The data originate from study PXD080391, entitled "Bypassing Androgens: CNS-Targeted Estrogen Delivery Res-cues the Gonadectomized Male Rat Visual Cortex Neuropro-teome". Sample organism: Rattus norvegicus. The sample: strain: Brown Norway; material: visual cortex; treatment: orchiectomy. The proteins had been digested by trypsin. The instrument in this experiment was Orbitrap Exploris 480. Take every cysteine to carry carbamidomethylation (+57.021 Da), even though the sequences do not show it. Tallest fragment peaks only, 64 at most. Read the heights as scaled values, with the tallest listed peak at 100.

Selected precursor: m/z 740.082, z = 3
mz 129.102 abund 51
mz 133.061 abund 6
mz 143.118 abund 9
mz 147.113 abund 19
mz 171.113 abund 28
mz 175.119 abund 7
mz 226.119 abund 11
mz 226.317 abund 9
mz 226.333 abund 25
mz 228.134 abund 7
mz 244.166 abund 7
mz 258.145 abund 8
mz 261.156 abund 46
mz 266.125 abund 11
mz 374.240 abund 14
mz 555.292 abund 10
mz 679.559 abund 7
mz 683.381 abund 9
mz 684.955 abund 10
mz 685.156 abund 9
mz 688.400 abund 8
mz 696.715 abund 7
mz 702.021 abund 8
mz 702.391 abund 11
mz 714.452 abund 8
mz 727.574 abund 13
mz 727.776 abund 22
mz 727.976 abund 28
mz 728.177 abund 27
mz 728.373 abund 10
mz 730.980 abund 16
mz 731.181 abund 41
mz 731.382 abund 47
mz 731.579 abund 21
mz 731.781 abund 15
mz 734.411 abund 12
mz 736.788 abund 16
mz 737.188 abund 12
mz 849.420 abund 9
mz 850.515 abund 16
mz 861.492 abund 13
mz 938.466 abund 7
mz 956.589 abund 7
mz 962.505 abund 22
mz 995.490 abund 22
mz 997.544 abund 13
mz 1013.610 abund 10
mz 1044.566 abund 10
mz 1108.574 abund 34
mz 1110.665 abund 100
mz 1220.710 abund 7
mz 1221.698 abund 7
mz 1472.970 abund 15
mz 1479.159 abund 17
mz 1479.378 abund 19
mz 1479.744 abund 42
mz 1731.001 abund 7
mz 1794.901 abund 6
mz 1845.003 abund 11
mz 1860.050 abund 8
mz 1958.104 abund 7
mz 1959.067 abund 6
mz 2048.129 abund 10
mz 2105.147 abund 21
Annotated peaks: y1 +K = 147.113, y2 +N = 261.156, y3 +I = 374.240, y4 2+ +I = 244.166, y6 +VQ = 714.452, y9 +GGK = 956.589, y10 +G = 1013.610, y11 +P = 1110.665, y13 2+ +HQ = 688.400, y16 +NLK = 1731.001, y17 +E = 1860.050, y19 +ST = 2048.129, y19 3+ = 683.381, y20 +G = 2105.147, y20 3+ = 702.391, b2 +IG = 171.113, b3 +S = 258.145, b10 = 1108.574, b18 = 1845.003, y1-H2O = 129.102, y12-NH3 = 1221.698, y20-NH3 2+ = 1044.566, b9-H2O = 962.505, a2 = 143.118, precursor-NH3 3+ = 734.411
First choice: IGSTENLKHQPGGGKVQIINK, 99%
Modified residues: none | Formula: C96H164N30O30 | Intensity explained: 45% | Bond coverage: 14 of 20 | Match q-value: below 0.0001 | Species: Rattus norvegicus | Residues the ladder does not order: N6-K8, H9-Q10, G13-K15, V16-Q17